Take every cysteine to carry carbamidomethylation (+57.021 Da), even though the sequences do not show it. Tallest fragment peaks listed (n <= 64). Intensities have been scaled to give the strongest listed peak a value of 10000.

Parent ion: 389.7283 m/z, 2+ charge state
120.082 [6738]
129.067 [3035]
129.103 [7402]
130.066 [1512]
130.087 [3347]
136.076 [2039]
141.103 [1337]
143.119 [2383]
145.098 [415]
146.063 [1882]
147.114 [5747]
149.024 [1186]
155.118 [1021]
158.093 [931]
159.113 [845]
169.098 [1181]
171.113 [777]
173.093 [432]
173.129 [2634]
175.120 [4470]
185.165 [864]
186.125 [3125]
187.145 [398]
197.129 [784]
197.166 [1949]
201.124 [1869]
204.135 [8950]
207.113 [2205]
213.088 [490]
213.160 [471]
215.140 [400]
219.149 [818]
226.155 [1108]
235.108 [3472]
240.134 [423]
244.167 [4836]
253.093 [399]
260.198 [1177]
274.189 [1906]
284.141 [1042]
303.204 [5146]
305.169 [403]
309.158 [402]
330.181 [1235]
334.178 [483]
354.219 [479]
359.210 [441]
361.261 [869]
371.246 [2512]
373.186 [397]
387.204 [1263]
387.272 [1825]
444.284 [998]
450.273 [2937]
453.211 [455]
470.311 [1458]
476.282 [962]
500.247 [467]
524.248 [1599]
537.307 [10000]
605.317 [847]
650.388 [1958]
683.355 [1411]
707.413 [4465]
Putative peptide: AGLSFVGK 99%
PTMs: none | Formula: C36H59N9O10 | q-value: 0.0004
Ions assigned: immonium F at 120.082, b2 at 129.067, y1-H2O at 129.103, y1-NH3 at 130.087, int GL-CO at 143.119, y1 at 147.114, int GL at 171.113, int LS-CO at 173.129, y2-H2O at 186.125, int LS at 201.124, y2 at 204.135, int SF-CO at 207.113, int SF at 235.108, y3 at 303.204, int SFV at 334.178, y4 at 450.273, y5 at 537.307, y6 at 650.388, y7 at 707.413

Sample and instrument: Derived from Arabidopsis thaliana. Recorded for this sample: strain: Col-0; genotype: wild type; material: seedlings (cotyledons); treatment: lincomycin; time: 6 days after sowing; extract: soluble protein fraction. Peptides were produced with trypsin as the protease. Spectrometer: Q Exactive.